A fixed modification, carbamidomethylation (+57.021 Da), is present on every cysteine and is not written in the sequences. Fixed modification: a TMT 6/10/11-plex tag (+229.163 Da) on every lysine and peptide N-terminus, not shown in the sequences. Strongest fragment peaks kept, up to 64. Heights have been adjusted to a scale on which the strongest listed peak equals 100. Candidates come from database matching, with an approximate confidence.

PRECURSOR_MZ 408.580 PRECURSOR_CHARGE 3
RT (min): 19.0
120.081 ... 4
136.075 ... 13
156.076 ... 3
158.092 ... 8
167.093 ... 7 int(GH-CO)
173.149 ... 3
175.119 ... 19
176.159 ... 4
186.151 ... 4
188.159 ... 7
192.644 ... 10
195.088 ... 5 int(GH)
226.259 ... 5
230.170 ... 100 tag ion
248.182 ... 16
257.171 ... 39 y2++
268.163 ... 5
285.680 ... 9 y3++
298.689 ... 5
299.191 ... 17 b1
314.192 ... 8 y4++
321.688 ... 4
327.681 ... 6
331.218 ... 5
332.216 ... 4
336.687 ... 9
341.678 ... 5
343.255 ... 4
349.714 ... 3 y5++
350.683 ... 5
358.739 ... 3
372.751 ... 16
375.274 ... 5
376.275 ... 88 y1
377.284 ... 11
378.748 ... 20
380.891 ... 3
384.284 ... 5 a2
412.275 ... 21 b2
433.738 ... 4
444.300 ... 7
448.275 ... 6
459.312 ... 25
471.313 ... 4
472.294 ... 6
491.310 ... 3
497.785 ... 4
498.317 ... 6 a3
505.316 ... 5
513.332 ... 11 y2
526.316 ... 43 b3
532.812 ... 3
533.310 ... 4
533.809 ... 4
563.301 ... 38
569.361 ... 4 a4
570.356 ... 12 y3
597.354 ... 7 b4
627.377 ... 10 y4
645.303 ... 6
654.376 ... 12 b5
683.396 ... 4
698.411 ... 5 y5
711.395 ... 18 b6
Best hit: S(-18.01)INAGGHK, 0.90
PTMs: dehydration on S1
Chemical formula: C48[13C]8H92N14[15N]2O14
Monoisotopic mass: 1222.7188 Da
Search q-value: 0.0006
Protein match: Non-selective voltage-gated ion channel VDAC2 (VDAC2, P45880)
Residues: 278-285
Organism: Homo sapiens
Measured neutral mass: 1222.718 Da
Stretches of unproven order: none

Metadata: Organism of origin: Homo sapiens. Conditions of this sample: strain: SaOS-2; material: osteosarcoma cells; tmt mix: MST4 overexpression and empty vector control, three replicates each. The protease here was trypsin. These are HCD spectra acquired on Orbitrap Fusion.